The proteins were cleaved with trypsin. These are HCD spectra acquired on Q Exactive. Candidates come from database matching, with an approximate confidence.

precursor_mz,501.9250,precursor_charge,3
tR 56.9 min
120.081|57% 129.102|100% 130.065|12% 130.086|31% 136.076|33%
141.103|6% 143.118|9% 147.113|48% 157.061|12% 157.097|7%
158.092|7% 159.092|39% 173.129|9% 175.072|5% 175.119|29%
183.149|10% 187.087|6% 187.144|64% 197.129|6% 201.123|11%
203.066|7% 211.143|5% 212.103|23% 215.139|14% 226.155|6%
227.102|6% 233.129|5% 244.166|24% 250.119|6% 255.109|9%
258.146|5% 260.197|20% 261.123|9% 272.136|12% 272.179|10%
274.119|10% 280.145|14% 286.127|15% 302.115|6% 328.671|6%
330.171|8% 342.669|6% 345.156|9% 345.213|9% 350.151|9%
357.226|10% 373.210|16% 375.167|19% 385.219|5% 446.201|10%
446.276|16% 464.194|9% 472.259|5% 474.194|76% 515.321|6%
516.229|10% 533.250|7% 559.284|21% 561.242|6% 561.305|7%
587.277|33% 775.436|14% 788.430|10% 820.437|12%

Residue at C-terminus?
Lysine, written K.

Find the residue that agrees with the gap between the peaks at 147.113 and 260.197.
The interval measures 113.084 and matches leucine or isoleucine (L/I), residue mass 113.084.

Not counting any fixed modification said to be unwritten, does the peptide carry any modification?
No, none.

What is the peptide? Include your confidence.
SDDRIPPNYWIK
ID confidence: 0.99

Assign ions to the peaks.
* 147.113 = y1
* 260.197 = y2
* 446.276 = y3
* 820.437 = y6
* 203.066 = b2
* 474.194 = b4
* 587.277 = b5
* 342.669 = b6^2+
* 129.102 = y1-18
* 130.086 = y1-17
* 175.072 = a2
* 446.201 = a4
* 559.284 = a5
* 375.167 = int PNY
* 385.219 = int DRI
* 464.194 = int NYW
* 561.242 = int PNYW
* 136.076 = imm Y
* 159.092 = imm W

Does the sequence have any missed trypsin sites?
Missed sites: 1, after R4.

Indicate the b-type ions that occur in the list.
b2, b4, b5 and b6.

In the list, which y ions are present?
y1, y2, y3 and y6.